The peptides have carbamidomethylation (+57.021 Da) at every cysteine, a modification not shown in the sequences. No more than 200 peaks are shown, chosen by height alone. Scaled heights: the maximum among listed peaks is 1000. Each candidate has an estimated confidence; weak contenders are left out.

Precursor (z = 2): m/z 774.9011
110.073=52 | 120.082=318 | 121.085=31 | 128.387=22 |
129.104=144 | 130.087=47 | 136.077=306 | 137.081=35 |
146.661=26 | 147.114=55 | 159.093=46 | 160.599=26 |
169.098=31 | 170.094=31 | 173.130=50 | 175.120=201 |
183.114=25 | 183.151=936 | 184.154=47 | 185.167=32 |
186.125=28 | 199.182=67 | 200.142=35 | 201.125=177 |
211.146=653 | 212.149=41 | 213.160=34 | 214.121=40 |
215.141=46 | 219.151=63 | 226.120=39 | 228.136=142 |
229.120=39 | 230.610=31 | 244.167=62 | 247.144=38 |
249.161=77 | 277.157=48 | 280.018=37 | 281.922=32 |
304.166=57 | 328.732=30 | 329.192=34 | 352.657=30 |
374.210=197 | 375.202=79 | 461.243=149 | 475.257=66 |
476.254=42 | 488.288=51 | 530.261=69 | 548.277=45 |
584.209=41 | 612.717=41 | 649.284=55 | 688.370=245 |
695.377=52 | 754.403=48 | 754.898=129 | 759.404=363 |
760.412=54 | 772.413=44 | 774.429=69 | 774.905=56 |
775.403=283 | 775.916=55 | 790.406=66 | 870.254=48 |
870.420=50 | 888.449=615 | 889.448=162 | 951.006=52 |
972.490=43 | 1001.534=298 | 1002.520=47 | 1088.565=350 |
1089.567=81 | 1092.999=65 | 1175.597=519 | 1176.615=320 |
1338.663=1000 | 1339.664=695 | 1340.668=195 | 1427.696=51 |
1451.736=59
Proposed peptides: {"PIYSSIEAAELAER": "99%"}
Molecular formula: C68H109N17O24
Calculated mass: 1547.7831 Da
Precursor mass error: +2.9 ppm
Intensity explained: 71%
From protein: Protein eva-1 homolog C (EVA1C, P58658)
Organism: Homo sapiens
Observed mass: 1547.788 Da
Marked peaks:
136.077 → imm. Y
137.081 → imm. Y iso1
173.130 → int SI-CO
175.120 → y1
183.114 → int SI-H2O
183.151 → a2
184.154 → a2 iso1
201.125 → int SI
211.146 → b2
212.149 → b2 iso1
249.161 → int IY-CO
277.157 → int IY
304.166 → y2
374.210 → b3
375.202 → y3
461.243 → b4
488.288 → y4
530.261 → b5-H2O
548.277 → b5
688.370 → y6
759.404 → y7
760.412 → y7 iso1
774.905 → parent++
790.406 → b7
888.449 → y8
889.448 → y8 iso1
1001.534 → y9
1088.565 → y10
1089.567 → y10 iso1
1175.597 → y11
1338.663 → y12
1339.664 → y12 iso1
1340.668 → y12 iso2
1451.736 → y13

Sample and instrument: The sample material stems from Homo sapiens. MS2 fragmentation method: HCD.